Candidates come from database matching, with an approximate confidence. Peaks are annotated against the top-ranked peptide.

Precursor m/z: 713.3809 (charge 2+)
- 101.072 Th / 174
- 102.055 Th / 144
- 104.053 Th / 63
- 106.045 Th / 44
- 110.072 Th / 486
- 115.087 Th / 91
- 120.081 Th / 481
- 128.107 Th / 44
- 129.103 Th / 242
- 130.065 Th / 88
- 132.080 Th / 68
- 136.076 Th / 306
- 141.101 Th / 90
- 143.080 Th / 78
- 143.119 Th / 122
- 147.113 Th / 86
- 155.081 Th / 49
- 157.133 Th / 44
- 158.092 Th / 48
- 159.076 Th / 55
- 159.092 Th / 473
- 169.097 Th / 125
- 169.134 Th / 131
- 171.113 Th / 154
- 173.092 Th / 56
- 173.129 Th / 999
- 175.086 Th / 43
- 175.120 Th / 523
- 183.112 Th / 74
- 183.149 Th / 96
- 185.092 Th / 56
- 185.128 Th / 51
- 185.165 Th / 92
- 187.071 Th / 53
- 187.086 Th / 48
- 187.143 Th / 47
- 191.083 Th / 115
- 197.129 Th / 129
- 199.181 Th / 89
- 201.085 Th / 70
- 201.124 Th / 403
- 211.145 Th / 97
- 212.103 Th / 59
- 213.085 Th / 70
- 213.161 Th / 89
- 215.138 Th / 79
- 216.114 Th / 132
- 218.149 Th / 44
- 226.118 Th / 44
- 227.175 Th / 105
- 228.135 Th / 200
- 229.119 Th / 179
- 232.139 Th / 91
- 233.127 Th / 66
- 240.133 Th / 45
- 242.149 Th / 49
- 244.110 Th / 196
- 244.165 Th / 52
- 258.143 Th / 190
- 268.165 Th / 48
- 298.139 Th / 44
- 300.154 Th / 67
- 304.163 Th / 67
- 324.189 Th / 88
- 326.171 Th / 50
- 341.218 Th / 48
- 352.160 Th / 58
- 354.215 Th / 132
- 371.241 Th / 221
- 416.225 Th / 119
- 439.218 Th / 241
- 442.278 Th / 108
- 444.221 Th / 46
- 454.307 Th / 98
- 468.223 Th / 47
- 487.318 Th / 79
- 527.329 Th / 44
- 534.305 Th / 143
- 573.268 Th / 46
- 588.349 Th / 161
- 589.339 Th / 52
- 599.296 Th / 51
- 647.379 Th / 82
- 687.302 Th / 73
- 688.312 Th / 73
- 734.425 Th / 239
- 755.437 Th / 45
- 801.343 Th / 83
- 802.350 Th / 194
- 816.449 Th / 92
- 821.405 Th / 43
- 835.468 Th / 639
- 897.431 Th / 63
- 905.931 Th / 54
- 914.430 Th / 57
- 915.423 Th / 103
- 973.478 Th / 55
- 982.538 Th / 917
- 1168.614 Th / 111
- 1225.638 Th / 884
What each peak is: y1 = 175.12; y3 = 371.24; y4 = 534.31; y6 = 734.43; y7 = 835.47; y8 = 982.54; y9 = 1168.61; y10 = 1225.64; b2 = 201.12; b3 = 258.14; b4 = 444.22; y1-NH3 = 158.09; y3-NH3 = 354.22; b2-H2O = 183.11; b3-H2O = 240.13; a2 = 173.13; internal-PV-CO = 169.13; internal-PV = 197.13; internal-GW-CO = 216.11; internal-GW = 244.11; imm F = 120.08; imm Y = 136.08; imm W = 159.09
Ranked matches:
1) TVGWFTSLYPVR - 99%
Mods: none
Formula: C69H100N16O17
Theoretical neutral mass: 1424.7452 Da
Intensity explained: 52%
Cleavages seen: 8 of 11
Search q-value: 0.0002
Protein: Linear gramicidin synthase subunit B (lgrB7, A0ABY3Z138)
Species: Streptomyces rimosus
Precursor neutral mass: 1424.747 Da

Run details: Sampled organism(s): Streptomyces rimosus subsp. rimosus. Recorded for this sample: material: cells. Enzymatic digestion was performed using trypsin. The instrument in this experiment was Q Exactive HF. Multiply charged fragments may be listed at their singly charged m/z, since the data were charge-deconvoluted.